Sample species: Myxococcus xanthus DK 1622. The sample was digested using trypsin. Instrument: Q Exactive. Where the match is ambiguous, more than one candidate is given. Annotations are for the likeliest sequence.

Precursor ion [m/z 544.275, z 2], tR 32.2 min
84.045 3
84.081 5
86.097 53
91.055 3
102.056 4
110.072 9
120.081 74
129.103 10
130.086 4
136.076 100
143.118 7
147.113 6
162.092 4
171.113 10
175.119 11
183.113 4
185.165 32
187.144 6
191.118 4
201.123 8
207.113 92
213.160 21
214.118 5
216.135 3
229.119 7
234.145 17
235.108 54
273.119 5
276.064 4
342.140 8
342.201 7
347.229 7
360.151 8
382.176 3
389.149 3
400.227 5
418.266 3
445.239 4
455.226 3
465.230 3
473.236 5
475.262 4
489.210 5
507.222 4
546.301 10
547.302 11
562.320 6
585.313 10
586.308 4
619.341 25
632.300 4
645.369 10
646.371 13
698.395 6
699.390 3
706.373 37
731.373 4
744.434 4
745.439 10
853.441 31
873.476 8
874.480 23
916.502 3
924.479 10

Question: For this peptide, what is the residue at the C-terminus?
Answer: Lysine [K].

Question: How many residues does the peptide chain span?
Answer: Peptide length = 11 residues.

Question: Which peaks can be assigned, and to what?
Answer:
84.081  K-NH3 immonium
86.097  L/I immonium
120.081  F immonium
129.103  y1-H2O
130.086  y1-NH3
136.076  Y immonium
147.113  y1
183.113  int. IS-H2O
201.123  int. IS
207.113  a2
216.135  y2-H2O
234.145  y2
235.108  b2
273.119  int. GGSA
347.229  y3
382.176  b3
418.266  y4
562.320  y6
619.341  y7
706.373  y8
853.441  y9
924.479  y10

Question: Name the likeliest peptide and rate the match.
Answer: YAFSGGSAISK
Posterior probability: 99%